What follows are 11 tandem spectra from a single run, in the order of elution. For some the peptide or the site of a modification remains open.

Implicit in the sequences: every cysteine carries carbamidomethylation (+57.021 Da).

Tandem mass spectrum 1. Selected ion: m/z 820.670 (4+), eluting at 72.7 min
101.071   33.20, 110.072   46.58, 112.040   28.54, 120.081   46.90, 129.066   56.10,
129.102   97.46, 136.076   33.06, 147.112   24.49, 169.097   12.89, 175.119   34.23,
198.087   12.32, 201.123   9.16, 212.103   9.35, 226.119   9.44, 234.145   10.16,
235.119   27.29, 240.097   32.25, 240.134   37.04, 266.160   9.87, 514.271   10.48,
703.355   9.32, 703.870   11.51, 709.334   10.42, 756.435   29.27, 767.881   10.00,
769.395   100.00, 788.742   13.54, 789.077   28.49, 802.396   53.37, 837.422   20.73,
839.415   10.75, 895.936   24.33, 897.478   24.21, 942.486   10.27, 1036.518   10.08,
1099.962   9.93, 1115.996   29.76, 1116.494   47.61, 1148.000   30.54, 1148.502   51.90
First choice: KIYQNIQDGSLDLNAAESGVQHKPSAPQGGR via the M+1 peak 0.90
Peaks accounted for: 101.071: imm Q, 110.072: imm H, 136.076: imm Y, 175.119: y1, 514.271: y5, 703.355: y14 2+, 767.881: y15 2+, 769.395: y8, 837.422: b15 2+, 895.936: y18 2+, 897.478: y9

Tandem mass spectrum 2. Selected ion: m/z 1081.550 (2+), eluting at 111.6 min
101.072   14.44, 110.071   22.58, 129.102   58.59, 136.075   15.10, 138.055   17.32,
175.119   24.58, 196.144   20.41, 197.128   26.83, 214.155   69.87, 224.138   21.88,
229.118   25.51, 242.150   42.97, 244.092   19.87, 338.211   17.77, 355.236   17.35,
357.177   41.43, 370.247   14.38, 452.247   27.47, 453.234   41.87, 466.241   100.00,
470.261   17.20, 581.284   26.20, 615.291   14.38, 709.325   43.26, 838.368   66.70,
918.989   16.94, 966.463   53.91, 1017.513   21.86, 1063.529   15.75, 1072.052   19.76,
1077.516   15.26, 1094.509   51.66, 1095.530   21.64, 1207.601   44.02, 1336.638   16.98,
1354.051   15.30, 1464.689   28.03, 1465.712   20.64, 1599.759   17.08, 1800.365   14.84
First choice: QLLDQVEQIQKEQDYQR via the M+1 peak 0.80; QLLDQVEQ[+0.9840]IQKEQDYQR 0.05
Peaks accounted for for the leading candidate: 101.072: a1, 136.075: imm Y, 175.119: y1, 214.155: a2, 224.138: b2-H2O, 229.118: LD internal, 242.150: b2, 244.092: DQ internal, 338.211: b3-NH3, 355.236: b3, 357.177: LDQ internal, 370.247: IQK internal, 452.247: b4-H2O, 453.234: b4-NH3, 466.241: y3, 470.261: b4, 709.325: y5, 838.368: y6, 966.463: y7, 1207.601: y9

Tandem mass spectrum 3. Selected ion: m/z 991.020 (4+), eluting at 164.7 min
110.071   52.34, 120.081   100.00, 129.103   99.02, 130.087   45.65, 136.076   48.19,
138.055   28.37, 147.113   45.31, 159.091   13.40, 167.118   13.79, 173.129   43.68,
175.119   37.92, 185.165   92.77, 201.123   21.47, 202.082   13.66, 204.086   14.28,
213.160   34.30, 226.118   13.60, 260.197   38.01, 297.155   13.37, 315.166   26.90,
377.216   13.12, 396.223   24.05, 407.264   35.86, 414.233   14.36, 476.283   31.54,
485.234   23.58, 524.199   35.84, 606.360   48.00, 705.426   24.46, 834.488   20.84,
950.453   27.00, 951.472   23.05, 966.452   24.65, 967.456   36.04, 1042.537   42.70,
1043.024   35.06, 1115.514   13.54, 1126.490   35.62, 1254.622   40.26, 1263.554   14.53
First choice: LVNSLYPDGSKPVKVPENPPSMVFKQM[+15.9949]EQVAQFLK 0.40; LVNSLYPDGSKPVKVPENPPSM[+15.9949]VFKQMEQVAQFLK 0.20; anything else 0.40
Peaks accounted for for the leading candidate: 120.081: imm F, 129.103: y1-H2O, 130.087: y1-NH3, 136.076: imm Y, 147.113: y1, 173.129: SL-CO internal, 185.165: a2, 201.123: SL internal, 202.082: NS internal, 213.160: b2, 260.197: y2, 297.155: NSL-H2O internal, 315.166: NSL internal, 396.223: b4-H2O, 407.264: y3, 414.233: b4, 485.234: PDGSK internal, 606.360: y5, 705.426: y6

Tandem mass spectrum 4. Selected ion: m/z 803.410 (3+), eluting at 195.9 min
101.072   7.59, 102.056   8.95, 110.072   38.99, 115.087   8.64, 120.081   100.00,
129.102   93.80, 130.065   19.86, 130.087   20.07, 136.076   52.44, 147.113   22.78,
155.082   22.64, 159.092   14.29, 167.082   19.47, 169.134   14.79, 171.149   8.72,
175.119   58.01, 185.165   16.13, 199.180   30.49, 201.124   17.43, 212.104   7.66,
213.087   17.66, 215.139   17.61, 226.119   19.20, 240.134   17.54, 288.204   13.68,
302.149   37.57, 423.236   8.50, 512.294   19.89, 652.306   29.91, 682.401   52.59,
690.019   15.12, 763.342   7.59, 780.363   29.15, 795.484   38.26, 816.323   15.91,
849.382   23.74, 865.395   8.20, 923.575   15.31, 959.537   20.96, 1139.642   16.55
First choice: QDLPN[+0.9840]AMNAAEITDKLGLHSLR 0.45; QDLPNAMN[+0.9840]AAEITDKLGLHSLR 0.35; Q[+0.9840]DLPNAMNAAEITDKLGLHSLR 0.05; anything else 0.15
Peaks accounted for for the leading candidate: 101.072: a1, 102.056: imm E, 110.072: imm H, 175.119: y1, 288.204: y2, 512.294: y4, 682.401: y6, 795.484: y7, 923.575: y8, 1139.642: y10

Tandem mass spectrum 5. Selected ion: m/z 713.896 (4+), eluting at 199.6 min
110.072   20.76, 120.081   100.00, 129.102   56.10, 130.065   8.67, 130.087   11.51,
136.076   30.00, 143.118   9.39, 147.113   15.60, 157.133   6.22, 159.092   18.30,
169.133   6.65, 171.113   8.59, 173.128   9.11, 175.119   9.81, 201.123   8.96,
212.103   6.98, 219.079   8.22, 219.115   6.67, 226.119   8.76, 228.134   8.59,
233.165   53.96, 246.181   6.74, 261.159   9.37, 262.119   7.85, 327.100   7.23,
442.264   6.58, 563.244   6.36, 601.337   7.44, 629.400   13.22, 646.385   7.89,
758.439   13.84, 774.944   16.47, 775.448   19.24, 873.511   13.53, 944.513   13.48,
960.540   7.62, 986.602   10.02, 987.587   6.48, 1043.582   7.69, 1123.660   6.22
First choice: IFGGLDM[+15.9949]LAEKLPNLTHLNLSGNKLK 0.90
Peaks accounted for: 110.072: imm H, 120.081: imm F, 129.102: y1-H2O, 130.087: y1-NH3, 143.118: GL-CO internal, 147.113: y1, 171.113: GL internal, 173.128: LS-CO internal, 201.123: LS internal, 212.103: PN internal, 228.134: NL internal, 233.165: a2, 261.159: b2, 262.119: FGG internal, 442.264: LAEK internal, 646.385: y6, 774.944: y14 2+, 775.448: y14 2+ isotope, 873.511: y8, 986.602: y9, 1123.660: y10

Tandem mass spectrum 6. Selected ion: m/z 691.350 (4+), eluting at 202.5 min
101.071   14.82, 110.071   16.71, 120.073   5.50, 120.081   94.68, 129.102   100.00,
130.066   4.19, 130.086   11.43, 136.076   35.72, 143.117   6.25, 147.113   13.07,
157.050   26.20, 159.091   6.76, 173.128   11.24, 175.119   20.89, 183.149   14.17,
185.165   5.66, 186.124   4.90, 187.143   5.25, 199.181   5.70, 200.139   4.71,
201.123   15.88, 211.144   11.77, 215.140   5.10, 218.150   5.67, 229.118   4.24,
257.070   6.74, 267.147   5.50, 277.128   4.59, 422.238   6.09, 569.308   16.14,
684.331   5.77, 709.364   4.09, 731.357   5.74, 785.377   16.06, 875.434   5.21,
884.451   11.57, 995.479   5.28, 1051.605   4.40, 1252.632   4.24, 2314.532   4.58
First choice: DLKPEN[+0.9840]LLIDHQGYIQVTDFGFAK 0.50; DLKPENLLIDHQ[+0.9840]GYIQVTDFGFAK 0.30; DLKPENLLIDHQGYIQ[+0.9840]VTDFGFAK 0.05; anything else 0.15
Peaks accounted for for the leading candidate: 101.071: imm Q, 110.071: imm H, 120.081: imm F, 129.102: y1-H2O, 130.086: y1-NH3, 136.076: imm Y, 147.113: y1, 200.139: y2-H2O, 201.123: a2, 218.150: y2, 229.118: b2, 422.238: y4, 569.308: y5, 684.331: y6, 709.364: b12 2+, 785.377: y7, 884.451: y8, 995.479: y9-NH3

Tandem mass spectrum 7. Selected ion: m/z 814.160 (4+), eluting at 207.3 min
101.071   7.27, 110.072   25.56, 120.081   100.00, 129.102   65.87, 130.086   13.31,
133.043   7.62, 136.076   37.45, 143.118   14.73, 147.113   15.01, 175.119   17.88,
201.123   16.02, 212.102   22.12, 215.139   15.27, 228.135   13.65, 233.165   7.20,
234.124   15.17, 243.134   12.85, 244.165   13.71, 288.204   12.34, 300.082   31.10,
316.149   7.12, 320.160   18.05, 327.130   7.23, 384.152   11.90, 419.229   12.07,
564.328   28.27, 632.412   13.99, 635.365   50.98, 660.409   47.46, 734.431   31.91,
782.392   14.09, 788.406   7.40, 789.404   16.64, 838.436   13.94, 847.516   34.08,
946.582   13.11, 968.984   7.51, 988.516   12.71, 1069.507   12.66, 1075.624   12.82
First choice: KITAFVPN[+0.9840]DGCLNFIEENDEVLVAGFGRK 0.65; KITAFVPNDGCLN[+0.9840]FIEENDEVLVAGFGRK 0.10; KITAFVPNDGCLNFIEENDEVLVAGFGRK via the M+1 peak 0.05; KITAFVPNDGCLNFIEEN[+0.9840]DEVLVAGFGRK 0.05
Peaks accounted for for the leading candidate: 120.081: imm F, 129.102: y1-H2O, 130.086: y1-NH3, 133.043: imm C(cam), 147.113: y1, 215.139: IT internal, 228.135: LN internal, 243.134: IE internal, 320.160: TAF internal, 419.229: TAFV internal, 564.328: y5, 632.412: a6, 635.365: y6, 660.409: b6, 734.431: y7, 838.436: y15 2+, 847.516: y8, 946.582: y9, 968.984: y17 2+, 1075.624: y10

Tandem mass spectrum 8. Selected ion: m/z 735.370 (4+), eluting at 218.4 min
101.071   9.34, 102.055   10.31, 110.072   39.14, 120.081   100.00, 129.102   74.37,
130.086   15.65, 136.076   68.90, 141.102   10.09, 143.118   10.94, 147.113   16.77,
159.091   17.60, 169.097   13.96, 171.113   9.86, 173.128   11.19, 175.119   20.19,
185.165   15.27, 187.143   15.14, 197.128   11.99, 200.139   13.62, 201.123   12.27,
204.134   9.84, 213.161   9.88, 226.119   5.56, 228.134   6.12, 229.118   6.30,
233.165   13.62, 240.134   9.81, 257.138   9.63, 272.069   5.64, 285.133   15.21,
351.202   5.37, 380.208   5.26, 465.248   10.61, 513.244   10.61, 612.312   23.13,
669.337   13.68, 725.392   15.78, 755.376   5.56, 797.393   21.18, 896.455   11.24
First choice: HFIDVGAGVIDEDYRGN[+0.9840]VGVVLFNFGK 0.80; HFIDVGAGVIDEDYRGNVGVVLFNFGK via the M+1 peak 0.10
Peaks accounted for for the leading candidate: 102.055: imm E, 110.072: imm H, 120.081: imm F, 129.102: y1-H2O, 130.086: y1-NH3, 136.076: imm Y, 147.113: y1, 185.165: VI-CO internal, 201.123: ID-CO internal, 204.134: y2, 213.161: VI internal, 228.134: VGA internal, 229.118: ID internal, 257.138: a2, 285.133: b2, 351.202: y3, 380.208: b3-H2O, 465.248: y4, 513.244: b4, 612.312: b5, 669.337: b6, 725.392: y6, 797.393: b8, 896.455: b9

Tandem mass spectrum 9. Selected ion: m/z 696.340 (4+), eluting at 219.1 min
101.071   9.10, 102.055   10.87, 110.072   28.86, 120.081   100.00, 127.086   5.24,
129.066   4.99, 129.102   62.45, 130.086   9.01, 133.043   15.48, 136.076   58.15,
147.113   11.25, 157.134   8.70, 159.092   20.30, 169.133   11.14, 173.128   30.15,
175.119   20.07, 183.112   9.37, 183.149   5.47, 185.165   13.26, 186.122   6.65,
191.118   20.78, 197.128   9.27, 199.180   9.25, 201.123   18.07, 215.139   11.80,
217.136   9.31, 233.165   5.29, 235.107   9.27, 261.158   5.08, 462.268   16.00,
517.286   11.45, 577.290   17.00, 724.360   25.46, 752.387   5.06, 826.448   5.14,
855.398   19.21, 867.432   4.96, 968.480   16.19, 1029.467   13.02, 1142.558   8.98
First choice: FGGLRDGYYIQAQ[+0.9840]CAIIMFDVTSR 0.40; FGGLRDGYYIQ[+0.9840]AQCAIIMFDVTSR 0.35; FGGLRDGYYIQAQCAIIMFDVTSR via the M+1 peak 0.15
Peaks accounted for for the leading candidate: 101.071: imm Q, 120.081: imm F, 133.043: imm C(cam), 136.076: imm Y, 173.128: VT-CO internal, 175.119: y1, 183.112: VT-H2O internal, 201.123: VT internal, 462.268: y4, 577.290: y5, 724.360: y6, 855.398: y7, 968.480: y8, 1029.467: b9, 1142.558: b10

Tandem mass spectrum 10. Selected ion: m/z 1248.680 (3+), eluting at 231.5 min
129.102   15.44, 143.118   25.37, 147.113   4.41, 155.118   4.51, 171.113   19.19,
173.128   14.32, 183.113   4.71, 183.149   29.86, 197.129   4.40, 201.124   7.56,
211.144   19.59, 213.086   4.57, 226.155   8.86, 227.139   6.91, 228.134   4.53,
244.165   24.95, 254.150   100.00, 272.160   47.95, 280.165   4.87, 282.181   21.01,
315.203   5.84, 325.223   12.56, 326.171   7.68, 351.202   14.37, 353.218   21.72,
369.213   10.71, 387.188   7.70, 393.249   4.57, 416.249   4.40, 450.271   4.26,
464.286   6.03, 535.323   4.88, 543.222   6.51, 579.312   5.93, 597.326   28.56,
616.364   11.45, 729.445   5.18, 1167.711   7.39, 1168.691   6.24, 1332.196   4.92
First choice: GLTVPIASIDIPSGWDVEKGNAGGIQPDLLISLTAPK via the M+1 peak 0.85; anything else 0.15
Peaks accounted for: 129.102: y1-H2O, 143.118: a2, 147.113: y1, 171.113: b2, 173.128: TV-CO internal, 183.113: TV-H2O internal, 183.149: PI-CO internal, 197.129: VP internal, 201.124: TV internal, 211.144: PI internal, 213.086: PD internal, 226.155: y2-H2O, 227.139: y2-NH3, 228.134: GGI internal, 244.165: y2, 254.150: b3-H2O, 272.160: b3, 282.181: PIA internal, 315.203: y3, 326.171: DIP internal, 353.218: b4-H2O, 369.213: PIAS internal, 387.188: ASID internal, 416.249: y4, 450.271: b5-H2O, 543.222: PSGWD internal, 597.326: PIASID internal, 616.364: y6, 729.445: y7, 1332.196: y26 2+

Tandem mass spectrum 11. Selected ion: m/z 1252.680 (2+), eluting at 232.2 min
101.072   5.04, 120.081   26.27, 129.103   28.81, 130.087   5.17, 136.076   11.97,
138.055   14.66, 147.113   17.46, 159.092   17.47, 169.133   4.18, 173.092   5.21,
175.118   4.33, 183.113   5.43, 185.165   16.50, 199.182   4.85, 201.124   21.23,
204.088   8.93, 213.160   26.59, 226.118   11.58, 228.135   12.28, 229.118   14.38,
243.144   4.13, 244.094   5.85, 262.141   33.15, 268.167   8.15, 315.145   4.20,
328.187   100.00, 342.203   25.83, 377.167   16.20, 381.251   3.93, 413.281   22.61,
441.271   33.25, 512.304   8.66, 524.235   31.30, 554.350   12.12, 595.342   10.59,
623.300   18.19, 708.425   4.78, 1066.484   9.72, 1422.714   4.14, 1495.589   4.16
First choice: VLDIIATINKGSIVWQEVFDDK via the M+1 peak 0.90
Peaks accounted for: 101.072: imm Q, 120.081: imm F, 129.103: y1-H2O, 130.087: y1-NH3, 147.113: y1, 159.092: imm W, 173.092: AT internal, 183.113: SI-H2O internal, 185.165: a2, 201.124: SI internal, 213.160: b2, 228.135: IN internal, 229.118: LD internal, 243.144: NK internal, 262.141: y2, 315.145: WQ internal, 328.187: b3, 342.203: LDI internal, 377.167: y3, 441.271: b4, 524.235: y4, 554.350: b5, 623.300: y5, 708.425: b7-H2O, 1066.484: y8

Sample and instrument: The sample was sourced from Homo sapiens. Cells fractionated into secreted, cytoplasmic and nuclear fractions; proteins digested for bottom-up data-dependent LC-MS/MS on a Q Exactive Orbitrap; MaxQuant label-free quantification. Digestion of the proteins employed trypsin. Note that fragmentation was by HCD.